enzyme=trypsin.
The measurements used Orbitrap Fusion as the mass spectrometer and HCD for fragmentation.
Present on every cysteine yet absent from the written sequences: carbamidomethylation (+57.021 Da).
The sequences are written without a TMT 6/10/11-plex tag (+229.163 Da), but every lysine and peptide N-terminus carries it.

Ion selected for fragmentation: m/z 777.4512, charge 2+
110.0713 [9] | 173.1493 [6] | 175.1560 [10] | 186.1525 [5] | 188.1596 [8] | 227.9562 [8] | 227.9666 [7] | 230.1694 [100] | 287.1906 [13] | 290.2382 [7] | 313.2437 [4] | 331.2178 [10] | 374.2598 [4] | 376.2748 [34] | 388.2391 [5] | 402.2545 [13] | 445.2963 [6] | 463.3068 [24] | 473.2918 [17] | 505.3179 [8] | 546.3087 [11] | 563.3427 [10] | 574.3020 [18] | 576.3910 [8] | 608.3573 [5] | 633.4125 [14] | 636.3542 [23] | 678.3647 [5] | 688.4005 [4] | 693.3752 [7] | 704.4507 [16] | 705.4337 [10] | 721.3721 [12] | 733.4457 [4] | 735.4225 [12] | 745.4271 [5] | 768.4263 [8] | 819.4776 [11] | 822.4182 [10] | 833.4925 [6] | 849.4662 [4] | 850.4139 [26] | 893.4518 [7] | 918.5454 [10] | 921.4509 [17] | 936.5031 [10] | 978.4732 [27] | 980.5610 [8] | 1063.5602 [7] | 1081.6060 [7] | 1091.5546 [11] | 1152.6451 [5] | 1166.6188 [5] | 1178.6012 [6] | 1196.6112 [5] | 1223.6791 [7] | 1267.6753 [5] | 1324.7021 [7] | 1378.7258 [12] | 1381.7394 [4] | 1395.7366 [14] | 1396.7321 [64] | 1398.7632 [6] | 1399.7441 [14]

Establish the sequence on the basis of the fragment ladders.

From precursor m/z 777.4512 and charge 2+, the neutral mass comes to 1552.888 Da.

Beginning at water plus a proton (19.018), read the y ions from the C-terminus:
y1 376.2748: +357.2570 = K(+229.16)
y2 505.3179: +129.0431 = E
y4 705.4337: +200.1158 = a gap, perhaps L/I + S, or T + V
y5 819.4776: +114.0439 = N
y6 918.5454: +99.0678 = V
y7 1081.6060: +163.0606 = Y
y8 1152.6451: +71.0391 = A
y9 1223.6791: +71.0340 = A
Whole peptide (MH+) minus the last y ion: 330.22 = T with the terminal +229.16

b series, N-terminal end first, starting from the mass of a proton (1.007):
b1 331.2178: +330.2105 = T with the terminal +229.16
b2 402.2545: +71.0367 = A
b3 473.2918: +71.0373 = A
b4 636.3542: +163.0624 = Y
b5 735.4225: +99.0683 = V
b6 849.4662: +114.0437 = N
b7 936.5031: +87.0369 = S
Subtracting water and the last b ion from MH+: 599.38 = a gap of unknown composition

From b 936.5031, y 505.3179 and the neutral mass: 113.08 = L/I

Matched to TAAYVNSIEK, 1552.887 Da calc. Note that the steps do not separate L from I.

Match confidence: 0.99
Fragment annotation:
cleaved tag: 230.17
b1: 331.22
a2: 374.26
y1: 376.27
b2: 402.25
a3: 445.30
b3: 473.29
y2: 505.32
a4: 608.36
b4: 636.35
y4-NH3: 688.40
y4: 705.43
b5: 735.42
y5: 819.48
b6: 849.47
y6: 918.55
b7: 936.50
y7: 1081.61
y8: 1152.65
y9: 1223.68